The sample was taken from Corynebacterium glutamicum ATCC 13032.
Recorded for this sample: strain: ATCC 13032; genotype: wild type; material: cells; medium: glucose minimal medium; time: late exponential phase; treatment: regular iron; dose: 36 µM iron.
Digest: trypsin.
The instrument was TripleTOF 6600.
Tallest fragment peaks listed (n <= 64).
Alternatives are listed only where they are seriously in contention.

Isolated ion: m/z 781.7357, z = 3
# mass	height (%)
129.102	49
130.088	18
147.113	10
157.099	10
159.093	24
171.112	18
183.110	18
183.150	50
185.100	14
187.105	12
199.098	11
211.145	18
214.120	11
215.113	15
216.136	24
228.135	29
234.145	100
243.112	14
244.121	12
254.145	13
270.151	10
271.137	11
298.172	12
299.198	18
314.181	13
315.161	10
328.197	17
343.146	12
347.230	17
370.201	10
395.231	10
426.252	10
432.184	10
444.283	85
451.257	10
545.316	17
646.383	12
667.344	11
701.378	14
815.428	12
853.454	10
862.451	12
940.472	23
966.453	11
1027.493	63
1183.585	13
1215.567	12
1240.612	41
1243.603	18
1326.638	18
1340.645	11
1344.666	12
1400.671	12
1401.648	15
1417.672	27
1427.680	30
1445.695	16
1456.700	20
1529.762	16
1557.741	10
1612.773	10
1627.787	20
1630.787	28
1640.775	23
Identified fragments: y1 (147.11) | y2 (234.15) | y3 (347.23) | y4 (444.28) | y6 (646.38) | y8 (862.45) | y12 (1344.67) | y1-H2O (129.10) | y1-NH3 (130.09) | y2-H2O (216.14) | internal GGV (214.12) | internal LGG (228.14) | Imm-W (159.09)
Best match: GALGGVSSWALRNPDSETTPISK
How sure: 0.90
Modifications: none; Molecular formula: C101H163N29O35; Precursor mass error: -0.6 ppm; Bond coverage: 7 of 22; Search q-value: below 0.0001; Taxon: Corynebacterium glutamicum; Precursor neutral mass: 2342.185 Da; Order taken from the database: G1-L11, R12-D15, S16-E17